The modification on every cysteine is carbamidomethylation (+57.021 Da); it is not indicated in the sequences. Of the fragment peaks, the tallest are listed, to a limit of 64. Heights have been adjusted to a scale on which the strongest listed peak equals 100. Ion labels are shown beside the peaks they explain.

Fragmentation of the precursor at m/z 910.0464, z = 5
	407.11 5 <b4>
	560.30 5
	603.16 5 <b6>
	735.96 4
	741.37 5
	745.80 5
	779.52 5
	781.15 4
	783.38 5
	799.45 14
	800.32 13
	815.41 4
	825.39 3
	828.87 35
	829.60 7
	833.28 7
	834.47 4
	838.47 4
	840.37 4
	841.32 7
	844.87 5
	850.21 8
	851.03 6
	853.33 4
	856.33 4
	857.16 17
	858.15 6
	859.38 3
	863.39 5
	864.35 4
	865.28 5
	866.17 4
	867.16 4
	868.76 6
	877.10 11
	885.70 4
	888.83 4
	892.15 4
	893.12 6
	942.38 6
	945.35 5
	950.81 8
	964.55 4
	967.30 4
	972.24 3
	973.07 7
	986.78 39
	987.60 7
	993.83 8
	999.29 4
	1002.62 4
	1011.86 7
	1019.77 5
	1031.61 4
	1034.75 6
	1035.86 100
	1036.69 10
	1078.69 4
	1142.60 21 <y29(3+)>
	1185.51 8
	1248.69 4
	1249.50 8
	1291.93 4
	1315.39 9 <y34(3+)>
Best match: YGGEPVGSFVQPCLRPLMPAIAHALFMDITHDNECPIVHR via the M+1 peak
P(correct): 0.30
Other possibilities: something else - 0.70
Observed mass: 4545.196 Da (M+1 peak)

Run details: Protease: trypsin. MS/MS fragmentation: CID. Fragment masses are of low resolution, good to about 0.5 m/z.